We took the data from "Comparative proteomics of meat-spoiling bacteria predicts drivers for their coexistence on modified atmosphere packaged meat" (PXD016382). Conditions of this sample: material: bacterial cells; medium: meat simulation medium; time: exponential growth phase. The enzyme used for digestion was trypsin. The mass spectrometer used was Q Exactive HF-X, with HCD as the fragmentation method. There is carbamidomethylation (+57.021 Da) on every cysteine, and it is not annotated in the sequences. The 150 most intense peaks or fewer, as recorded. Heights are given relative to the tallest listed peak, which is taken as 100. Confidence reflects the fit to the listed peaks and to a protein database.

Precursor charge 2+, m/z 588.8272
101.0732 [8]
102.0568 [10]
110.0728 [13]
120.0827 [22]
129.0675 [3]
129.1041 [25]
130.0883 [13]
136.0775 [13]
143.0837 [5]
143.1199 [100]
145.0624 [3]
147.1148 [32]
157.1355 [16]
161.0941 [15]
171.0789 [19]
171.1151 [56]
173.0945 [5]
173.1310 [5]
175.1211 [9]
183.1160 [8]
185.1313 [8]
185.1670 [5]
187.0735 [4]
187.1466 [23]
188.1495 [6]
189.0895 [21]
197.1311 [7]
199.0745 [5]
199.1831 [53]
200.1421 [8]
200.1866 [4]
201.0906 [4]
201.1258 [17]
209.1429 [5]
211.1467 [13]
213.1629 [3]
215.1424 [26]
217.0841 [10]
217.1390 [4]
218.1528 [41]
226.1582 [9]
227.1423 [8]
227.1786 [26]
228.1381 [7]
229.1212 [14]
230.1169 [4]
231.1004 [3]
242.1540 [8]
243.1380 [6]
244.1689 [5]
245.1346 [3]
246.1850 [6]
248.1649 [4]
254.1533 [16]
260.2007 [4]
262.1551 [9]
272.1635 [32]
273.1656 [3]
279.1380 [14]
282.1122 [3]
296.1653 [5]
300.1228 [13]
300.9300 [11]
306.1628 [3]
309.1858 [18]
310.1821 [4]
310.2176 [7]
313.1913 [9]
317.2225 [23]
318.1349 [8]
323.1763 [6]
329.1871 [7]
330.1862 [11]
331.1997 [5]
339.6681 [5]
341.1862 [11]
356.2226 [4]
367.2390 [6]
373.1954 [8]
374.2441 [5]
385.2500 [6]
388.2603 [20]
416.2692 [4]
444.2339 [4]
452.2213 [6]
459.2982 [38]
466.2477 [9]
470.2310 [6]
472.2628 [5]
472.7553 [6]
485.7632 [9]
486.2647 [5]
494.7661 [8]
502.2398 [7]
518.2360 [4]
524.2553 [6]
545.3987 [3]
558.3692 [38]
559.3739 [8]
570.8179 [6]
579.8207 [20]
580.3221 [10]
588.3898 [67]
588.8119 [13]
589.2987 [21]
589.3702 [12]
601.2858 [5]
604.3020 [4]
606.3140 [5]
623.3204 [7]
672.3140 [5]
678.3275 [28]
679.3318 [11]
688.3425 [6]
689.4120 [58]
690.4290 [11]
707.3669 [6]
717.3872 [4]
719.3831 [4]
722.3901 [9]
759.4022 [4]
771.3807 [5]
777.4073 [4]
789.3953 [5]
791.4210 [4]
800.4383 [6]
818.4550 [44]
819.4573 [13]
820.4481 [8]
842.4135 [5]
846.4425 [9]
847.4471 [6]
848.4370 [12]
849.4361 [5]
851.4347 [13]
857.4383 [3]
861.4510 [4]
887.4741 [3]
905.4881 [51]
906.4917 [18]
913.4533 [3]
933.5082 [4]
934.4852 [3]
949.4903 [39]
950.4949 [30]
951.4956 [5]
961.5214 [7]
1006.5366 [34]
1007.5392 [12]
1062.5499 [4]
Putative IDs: {"GLTSEMVAAVAK": "99%"}
PTMs: none | Formula: C50H89N13O17S | Bond coverage: 10 of 11 | Protein: Ethanolamine ammonia-lyase large subunit (eutB, A0AAW9JR96) | Residues whose order the peaks leave open: G1-L2
Fragment annotation: Imm-E = 102.0568, y1-H2O+ = 129.1041, y1-NH3+ = 130.0883, int(AA) = 143.0837, a2+ = 143.1199, y1+ = 147.1148, int(TS-CO) = 161.0941, int(TS-H2O) = 171.0789, b2+ = 171.1151, int(LT-CO) = 187.1466, int(LT-CO) M+1 = 188.1495, int(TS) = 189.0895, int(LT-H2O) = 197.1311, int(SE-H2O) = 199.0745, y2-H2O+ = 200.1421, y2-NH3+ = 201.1258, int(LT) = 215.1424, int(SE) = 217.0841, y2+ = 218.1528, int(VAA) = 242.1540, a3+ = 244.1689, b3-H2O+ = 254.1533, b3+ = 272.1635, b3+ M+1 = 273.1656, int(TSE-H2O) = 300.1228, int(AAVA) = 313.1913, y3+ = 317.2225, int(TSE) = 318.1349, b4-H2O+ = 341.1862, int(MVAA) = 373.1954, y4+ = 388.2603, y5+ = 459.2982, b5-H2O+ = 470.2310, y10-H2O++ = 494.7661, y6+ = 558.3692, y6+ M+1 = 559.3739, parent-H2O++ = 579.8207, parent-H2O++ M+1 = 580.3221, y7+ = 689.4120, b8-H2O+ = 771.3807, b8+ = 789.3953, y8-H2O+ = 800.4383, y8+ = 818.4550, y8+ M+1 = 819.4573, b9-H2O+ = 842.4135, y9-H2O+ = 887.4741, y9+ = 905.4881, y9+ M+1 = 906.4917, y10+ = 1006.5366, y10+ M+1 = 1007.5392
Further peaks fit a co-eluting peptide: EVVEVVFDSR, charge 2, m/z 589.81; its peaks: y1+ = 175.1211, b2+ = 229.1212, y2+ = 262.1551, y4+ = 524.2553, y5+ = 623.3204, y6+ = 722.3901, y7+ = 851.4347